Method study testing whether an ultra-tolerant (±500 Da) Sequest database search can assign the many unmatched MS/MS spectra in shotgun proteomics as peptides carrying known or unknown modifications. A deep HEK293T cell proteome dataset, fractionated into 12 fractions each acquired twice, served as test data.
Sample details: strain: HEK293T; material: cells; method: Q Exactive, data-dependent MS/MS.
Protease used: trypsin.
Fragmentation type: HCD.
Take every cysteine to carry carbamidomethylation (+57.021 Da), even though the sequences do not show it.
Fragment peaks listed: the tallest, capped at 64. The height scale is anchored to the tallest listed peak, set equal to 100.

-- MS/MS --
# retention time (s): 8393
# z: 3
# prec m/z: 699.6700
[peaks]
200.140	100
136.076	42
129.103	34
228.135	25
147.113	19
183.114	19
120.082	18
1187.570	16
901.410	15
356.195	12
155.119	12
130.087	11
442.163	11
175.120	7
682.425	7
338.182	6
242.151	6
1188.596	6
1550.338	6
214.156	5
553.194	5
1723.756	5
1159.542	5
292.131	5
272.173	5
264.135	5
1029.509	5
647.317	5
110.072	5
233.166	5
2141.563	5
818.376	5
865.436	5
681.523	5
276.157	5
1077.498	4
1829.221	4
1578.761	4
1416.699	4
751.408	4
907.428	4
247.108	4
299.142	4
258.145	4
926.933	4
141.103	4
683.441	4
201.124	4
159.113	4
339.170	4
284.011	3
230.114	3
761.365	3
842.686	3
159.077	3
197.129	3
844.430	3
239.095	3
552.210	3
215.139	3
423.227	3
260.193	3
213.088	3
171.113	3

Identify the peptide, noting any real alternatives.
1. NLQYYDISAKSNYNFEK (confidence 0.99)

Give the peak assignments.
y1: 147.113
y2: 276.157
y3: 423.227
y7: 901.410
y8: 1029.509
y10: 1187.570
y13: 1578.761
b2: 228.135
b3: 356.195
y1-18: 129.103
y1-17: 130.087
y2-18: 258.145
y15-17^2: 926.933
b3-18: 338.182
b3-17: 339.170
a2: 200.140
int. SA: 159.077
int. IS-18: 183.114
int. IS: 201.124
int. LQ-28: 214.156
int. LQ: 242.151
int. QY-28: 264.135
int. QY: 292.131
int. YYD: 442.163
Imm-F: 120.082
Imm-Y: 136.076

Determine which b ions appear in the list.
b2 and b3.

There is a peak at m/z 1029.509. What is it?
The ion observed at m/z 1029.509 is y8. It represents the last 8 residues (KSNYNFEK), charge 1+.

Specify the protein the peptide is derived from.
GTP-binding nuclear protein Ran (RAN, P62826), residues 143 to 159.